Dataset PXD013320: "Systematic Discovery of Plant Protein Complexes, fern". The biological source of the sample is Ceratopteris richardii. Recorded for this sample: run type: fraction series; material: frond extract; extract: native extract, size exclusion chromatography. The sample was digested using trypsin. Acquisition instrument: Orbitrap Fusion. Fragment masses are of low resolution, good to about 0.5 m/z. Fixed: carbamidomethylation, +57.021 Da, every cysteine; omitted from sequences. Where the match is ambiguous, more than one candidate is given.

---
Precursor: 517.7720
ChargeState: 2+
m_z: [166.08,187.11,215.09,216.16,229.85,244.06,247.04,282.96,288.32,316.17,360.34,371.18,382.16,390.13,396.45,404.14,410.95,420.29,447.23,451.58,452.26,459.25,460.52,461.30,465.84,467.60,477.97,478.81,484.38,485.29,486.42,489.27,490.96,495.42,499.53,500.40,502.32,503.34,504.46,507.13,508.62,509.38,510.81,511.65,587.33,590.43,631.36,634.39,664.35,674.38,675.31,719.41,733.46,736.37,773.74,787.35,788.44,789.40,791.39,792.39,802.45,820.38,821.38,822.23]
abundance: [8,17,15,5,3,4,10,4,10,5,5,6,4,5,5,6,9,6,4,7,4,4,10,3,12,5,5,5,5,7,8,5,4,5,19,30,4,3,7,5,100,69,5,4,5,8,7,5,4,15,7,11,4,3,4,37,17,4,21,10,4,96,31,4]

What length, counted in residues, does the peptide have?
Residues: 9.

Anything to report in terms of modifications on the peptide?
Modifications to report: none.

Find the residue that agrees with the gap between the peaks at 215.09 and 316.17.
The gap is 101.08, which matches threonine (T), residue mass 101.05.

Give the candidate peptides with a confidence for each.
* TITETVENK | 0.95

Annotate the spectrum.
y(3) 390.13 | y(4) 489.27 | y(5) 590.43 | y(6) 719.41 | y(7) 820.38 | y(7)++ 410.95 | b(2) 215.09 | b(3) 316.17 | y(7)-H2O 802.45 | a(2) 187.11 | a(3) 288.32 | parent-H2O++ 508.62 | y(7) isotope 821.38

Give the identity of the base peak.
m/z 508.62 is parent-H2O++: the whole peptide after loss of water.

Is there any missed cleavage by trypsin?
There are none.

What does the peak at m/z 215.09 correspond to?
m/z 215.09 is labelled b(2), which refers to the first 2 residues (TI), charge 1+.